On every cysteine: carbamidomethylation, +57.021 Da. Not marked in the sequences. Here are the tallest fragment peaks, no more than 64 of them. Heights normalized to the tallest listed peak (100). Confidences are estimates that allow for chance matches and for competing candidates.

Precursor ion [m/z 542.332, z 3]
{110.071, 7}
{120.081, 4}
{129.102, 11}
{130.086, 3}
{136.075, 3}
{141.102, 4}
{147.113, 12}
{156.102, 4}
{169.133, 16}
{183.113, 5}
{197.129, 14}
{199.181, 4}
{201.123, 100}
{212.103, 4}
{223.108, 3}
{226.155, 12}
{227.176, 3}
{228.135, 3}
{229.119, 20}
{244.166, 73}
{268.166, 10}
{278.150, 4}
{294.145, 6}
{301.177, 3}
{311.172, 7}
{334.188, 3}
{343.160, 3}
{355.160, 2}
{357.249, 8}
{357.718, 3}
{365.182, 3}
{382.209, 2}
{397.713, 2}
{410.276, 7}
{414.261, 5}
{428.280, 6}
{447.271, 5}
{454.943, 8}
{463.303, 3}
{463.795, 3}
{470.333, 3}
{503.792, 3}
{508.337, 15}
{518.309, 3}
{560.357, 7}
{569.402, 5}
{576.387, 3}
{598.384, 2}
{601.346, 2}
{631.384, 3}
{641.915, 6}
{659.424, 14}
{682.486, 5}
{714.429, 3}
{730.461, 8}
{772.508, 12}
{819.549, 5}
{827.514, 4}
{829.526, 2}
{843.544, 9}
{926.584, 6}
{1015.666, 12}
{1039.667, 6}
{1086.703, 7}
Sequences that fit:
1) DINPVAPVHLLVIPK	0.65
2) DINPVAPVHILVIPK	0.30
Mass alone cannot separate the I and L versions.
Annotated peaks (best match): y1 147.11 | y2 244.17 | y3 357.25 | y5 569.40 | y6 682.49 | y7 819.55 | y7++ 410.28 | y9 1015.67 | y9++ 508.34 | y10 1086.70 | y12++ 641.92 | y12+++ 428.28 | b2 229.12 | b3 343.16 | y1-H2O 129.10 | y1-NH3 130.09 | y2-H2O 226.16 | a2 201.12 | PV-CO internal 169.13 | PV internal 197.13 | LL-CO internal 199.18 | NP internal 212.10 | LL internal 227.18 | IN internal 228.14 | PVA internal 268.17 | NPV internal 311.17 | PVH internal 334.19 | NPVA internal 382.21 | PVHL internal 447.27 | VHLL internal 463.30 | PVHLL internal 560.36 | PVAPVH internal 601.35 | PVHLLV internal 659.42 | Imm-H 110.07

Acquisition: The biological source of the sample is Dehalobacter restrictus. Protein cleavage by trypsin. Fragmentation: HCD; instrument: Orbitrap Exploris 480.